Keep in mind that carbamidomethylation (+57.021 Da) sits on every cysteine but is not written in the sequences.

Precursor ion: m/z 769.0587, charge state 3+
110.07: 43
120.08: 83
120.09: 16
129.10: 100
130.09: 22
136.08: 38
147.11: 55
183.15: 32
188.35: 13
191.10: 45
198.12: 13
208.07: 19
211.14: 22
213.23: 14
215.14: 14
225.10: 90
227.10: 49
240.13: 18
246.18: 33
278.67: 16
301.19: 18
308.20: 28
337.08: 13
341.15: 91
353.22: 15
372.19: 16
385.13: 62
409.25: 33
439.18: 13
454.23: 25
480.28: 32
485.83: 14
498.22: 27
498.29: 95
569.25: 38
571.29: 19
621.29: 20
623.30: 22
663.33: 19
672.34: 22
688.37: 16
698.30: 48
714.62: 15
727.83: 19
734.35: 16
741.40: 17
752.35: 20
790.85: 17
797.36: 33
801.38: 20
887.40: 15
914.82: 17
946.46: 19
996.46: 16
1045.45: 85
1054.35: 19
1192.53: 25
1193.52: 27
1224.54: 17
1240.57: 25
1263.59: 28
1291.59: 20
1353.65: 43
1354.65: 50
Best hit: SHCIAEVEKDAIPENLPPLTA selected as M+1 0.90
Modified residues: only the fixed ones
Chemical formula: C100H162N26O34S
Explained intensity: 41%
Bonds covered: 10 of 20
Observed mass: 2304.154 Da (M+1 peak)
Peak assignments:
y2 191.10
y5 498.29
b2 225.10
b3 385.13
b4 498.22
b5 569.25
b6 698.30
b7 797.36
b11 1240.57
b12 1353.65
y5-H2O 480.28
internal LPP 308.20
internal PEN 341.15
internal PPLT 409.25
internal IPEN 454.23
Imm-H 110.07
b12+i 1354.65

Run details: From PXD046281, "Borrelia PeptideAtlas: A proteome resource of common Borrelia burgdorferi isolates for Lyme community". The sample is from Borreliella burgdorferi. Experimental condition: run type: fraction series; strain: B31-5A4; extract: total proteome, high pH reversed-phase fractionation; fraction: fraction 13.